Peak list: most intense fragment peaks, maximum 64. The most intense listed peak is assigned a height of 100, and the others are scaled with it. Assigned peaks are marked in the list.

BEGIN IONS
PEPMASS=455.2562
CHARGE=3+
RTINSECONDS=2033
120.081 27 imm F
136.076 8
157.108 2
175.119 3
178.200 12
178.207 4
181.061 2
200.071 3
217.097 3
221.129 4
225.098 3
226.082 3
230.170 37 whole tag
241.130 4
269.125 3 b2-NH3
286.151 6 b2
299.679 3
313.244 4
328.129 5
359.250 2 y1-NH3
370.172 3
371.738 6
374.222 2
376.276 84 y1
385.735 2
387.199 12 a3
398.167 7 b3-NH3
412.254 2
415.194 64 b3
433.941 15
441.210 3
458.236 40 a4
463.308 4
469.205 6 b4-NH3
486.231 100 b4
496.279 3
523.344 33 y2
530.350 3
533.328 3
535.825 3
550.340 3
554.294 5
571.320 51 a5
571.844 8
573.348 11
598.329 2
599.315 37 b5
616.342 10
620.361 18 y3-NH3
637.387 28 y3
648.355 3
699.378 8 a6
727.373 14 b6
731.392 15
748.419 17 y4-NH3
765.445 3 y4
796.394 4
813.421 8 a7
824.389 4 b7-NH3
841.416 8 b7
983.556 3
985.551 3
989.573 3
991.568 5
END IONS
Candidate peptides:
* REEAIQNFK(+229.16), 99%
Mods: a TMT 6/10/11-plex tag on K9
Molecular formula: C57[13C]4H99N16[15N]O18
Intensity explained: 77%
Cleavages seen: 7 of 8
Source protein: Transcription elongation regulator 1 (Tcerg1, Q8CGF7)
Residues: 898-906
Species: Mus musculus
Neutral mass: 1362.747 Da
Order not fixed by the main ion series: R1-E2

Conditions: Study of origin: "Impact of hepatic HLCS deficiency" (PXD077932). The sample is from Mus musculus. Experimental condition: run type: fraction series; material: liver; genotype: Hlcs floxed; time: 24 h fasted; tmt mix: eGFP-injected control and iCre-injected Hlcs liver knockout; fraction: 12. The digestion used trypsin. Mass spectrometer: Orbitrap Fusion Lumos. Fragmentation method: HCD.